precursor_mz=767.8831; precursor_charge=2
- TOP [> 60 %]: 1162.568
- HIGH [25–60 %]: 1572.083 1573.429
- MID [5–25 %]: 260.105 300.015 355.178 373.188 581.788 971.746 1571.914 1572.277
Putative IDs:
1. QMLPENFDQLATK | low
Neutral mass: 1533.752 Da
Peak annotations: 1162.568: y10, 581.788: y10 2+, 260.105: b2, 373.188: b3, 355.178: b3-H2O

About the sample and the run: The sample comes from Spironucleus salmonicida. Protein cleavage by trypsin. Which instrument? Orbitrap Fusion Lumos.